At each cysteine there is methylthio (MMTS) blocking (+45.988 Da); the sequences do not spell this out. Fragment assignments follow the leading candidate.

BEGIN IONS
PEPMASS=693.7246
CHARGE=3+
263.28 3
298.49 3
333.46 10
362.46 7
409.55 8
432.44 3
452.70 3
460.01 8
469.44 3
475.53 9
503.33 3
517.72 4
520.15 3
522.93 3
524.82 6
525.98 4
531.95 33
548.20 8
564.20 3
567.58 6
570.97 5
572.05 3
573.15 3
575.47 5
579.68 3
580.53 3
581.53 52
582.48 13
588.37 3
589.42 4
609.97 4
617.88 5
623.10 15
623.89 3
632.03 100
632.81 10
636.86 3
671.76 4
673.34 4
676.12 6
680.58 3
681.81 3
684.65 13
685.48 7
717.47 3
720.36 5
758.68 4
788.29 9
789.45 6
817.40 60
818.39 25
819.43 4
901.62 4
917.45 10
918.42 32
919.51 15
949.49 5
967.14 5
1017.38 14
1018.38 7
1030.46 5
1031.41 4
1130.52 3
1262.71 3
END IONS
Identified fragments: 564.20 [y5] | 720.36 [y7] | 817.40 [y8] | 918.42 [y9] | 1017.38 [y10] | 1130.52 [y11] | 949.49 [b9] | 475.53 [b9^2] | 531.95 [b10^2] | 581.53 [b11^2] | 1262.71 [b12] | 632.03 [b12^2] | 680.58 [b13^2] | 967.14 [b19^2] | 460.01 [y9^2 or y4-NH3] | 919.51 [y9+i] | 1018.38 [y10+i]
Candidate peptides: {"VGTKHELAILVTPGVSQAMK": "probable, 90%"}
Mods: none | Formula: C92H159N25O27S | Precursor mass error: -1.8 ppm | Explained intensity: 57% | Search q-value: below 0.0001 | Organism: Bemisia tabaci | Stretches of unproven order: V1-I9, G14-V15, S16-M19

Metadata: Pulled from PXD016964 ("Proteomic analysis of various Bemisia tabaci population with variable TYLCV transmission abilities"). Biological source: Bemisia tabaci. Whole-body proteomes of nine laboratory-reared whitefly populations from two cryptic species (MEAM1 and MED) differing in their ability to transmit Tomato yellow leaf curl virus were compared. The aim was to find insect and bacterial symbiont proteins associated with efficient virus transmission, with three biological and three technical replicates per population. Sample details: material: whole adult insects; medium: cotton seedlings. Digestion protease: trypsin. Measured on LTQ Orbitrap Velos. Expect fragment mass errors of up to 0.5 m/z.